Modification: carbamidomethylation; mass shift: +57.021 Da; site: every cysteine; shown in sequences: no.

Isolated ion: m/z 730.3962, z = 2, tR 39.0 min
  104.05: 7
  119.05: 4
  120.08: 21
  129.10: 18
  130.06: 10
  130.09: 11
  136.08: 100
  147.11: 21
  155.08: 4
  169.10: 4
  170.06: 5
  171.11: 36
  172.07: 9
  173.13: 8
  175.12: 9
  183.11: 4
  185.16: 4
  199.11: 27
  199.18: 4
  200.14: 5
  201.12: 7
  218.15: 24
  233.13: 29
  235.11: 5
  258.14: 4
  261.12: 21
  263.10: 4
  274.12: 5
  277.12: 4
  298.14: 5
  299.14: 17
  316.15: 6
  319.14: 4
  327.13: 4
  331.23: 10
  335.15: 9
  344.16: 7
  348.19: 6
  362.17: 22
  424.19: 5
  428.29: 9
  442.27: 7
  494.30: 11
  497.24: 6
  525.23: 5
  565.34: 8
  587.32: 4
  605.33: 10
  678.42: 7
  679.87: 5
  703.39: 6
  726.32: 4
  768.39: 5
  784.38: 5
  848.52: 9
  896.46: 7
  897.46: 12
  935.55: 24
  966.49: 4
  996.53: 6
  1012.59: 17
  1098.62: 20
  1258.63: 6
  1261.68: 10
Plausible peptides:
  TPYYSGLLAYIAK - 0.99
Calculated mass: 1458.7759 Da
Error: +1.4 ppm
Bond coverage: 11 of 12
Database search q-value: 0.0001
Protein: Arginine decarboxylase (COPRO5265_0657, B5Y8A8)
Protein's organism: Coprothermobacter proteolyticus
Precursor neutral mass: 1458.778 Da
Marked peaks: 129.10 = y1-H2O+ | 130.09 = y1-NH3+ | 136.08 = imm. Y | 147.11 = y1+ | 171.11 = a2+ | 199.11 = b2+ | 200.14 = y2-H2O+ | 201.12 = y2-NH3+ | 218.15 = y2+ | 233.13 = PY-CO internal | 235.11 = AY internal | 258.14 = SGL internal | 261.12 = PY internal | 299.14 = YY-CO internal | 327.13 = YY internal | 331.23 = y3+ | 344.16 = b3-H2O+ | 348.19 = LAY internal | 362.17 = b3+ | 424.19 = PYY internal | 494.30 = y4+ | 497.24 = a4+ | 525.23 = b4+ | 565.34 = y5+ | 678.42 = y6+ | 679.87 = y12++ | 848.52 = y8+ | 935.55 = y9+ | 966.49 = b9+ | 1098.62 = y10+ | 1261.68 = y11+

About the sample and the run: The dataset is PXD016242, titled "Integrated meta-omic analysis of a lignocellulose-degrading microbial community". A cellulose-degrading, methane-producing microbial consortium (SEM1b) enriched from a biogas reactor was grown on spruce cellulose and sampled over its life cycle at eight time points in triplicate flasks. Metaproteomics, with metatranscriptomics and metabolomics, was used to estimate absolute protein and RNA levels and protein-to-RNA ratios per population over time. Conditions of this sample: organism: SEM1b microbial consortium (Ruminiclostridium thermocellum, Coprothermobacter proteolyticus, Methanothermobacter thermautotrophicus and others); material: cells from culture; medium: spruce cellulose medium; time: 18 h. Digestion of the proteins employed trypsin. Mass spectrometer: Q Exactive. Fragmentation method: HCD.